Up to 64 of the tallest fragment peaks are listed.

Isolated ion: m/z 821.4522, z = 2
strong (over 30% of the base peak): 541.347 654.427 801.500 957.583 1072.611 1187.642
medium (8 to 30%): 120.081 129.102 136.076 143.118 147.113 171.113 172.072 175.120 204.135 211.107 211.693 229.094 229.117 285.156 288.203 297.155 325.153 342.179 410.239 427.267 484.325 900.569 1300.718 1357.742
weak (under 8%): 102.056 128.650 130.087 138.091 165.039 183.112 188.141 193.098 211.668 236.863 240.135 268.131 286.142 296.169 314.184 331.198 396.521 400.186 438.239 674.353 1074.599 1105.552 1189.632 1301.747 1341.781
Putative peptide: IGNGLDDGVFLGPVIR
Conf.: firm
Modifications: none; Monoisotopic mass: 1640.8886 Da; Explained intensity: 76%; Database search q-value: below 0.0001; Protein: Malonate-semialdehyde dehydrogenase (iolA, P42412); Neutral mass: 1640.890 Da; Order taken from the database: I1-G2, P13-V14
Fragment assignments: 120.081 (imm(F)); 143.118 (a2); 171.113 (b2); 172.072 (internal GN); 175.120 (y1); 229.094 (internal GNG); 229.117 (internal LD); 268.131 (b3-NH3); 285.156 (b3); 286.142 (internal GLD); 288.203 (y2); 314.184 (a4); 325.153 (b4-NH3); 342.179 (b4); 400.186 (internal NGLD); 438.239 (b5-NH3); 484.325 (y4); 541.347 (y5); 654.427 (y6); 801.500 (y7); 900.569 (y8); 957.583 (y9); 1072.611 (y10); 1187.642 (y11); 1300.718 (y12); 1357.742 (y13)

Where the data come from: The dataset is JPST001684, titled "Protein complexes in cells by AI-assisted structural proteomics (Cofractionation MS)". organism=Bacillus subtilis subsp. subtilis str. 168. Sample conditions: strain: 168. The peptides result from digestion with trypsin. The instrument used was Q Exactive.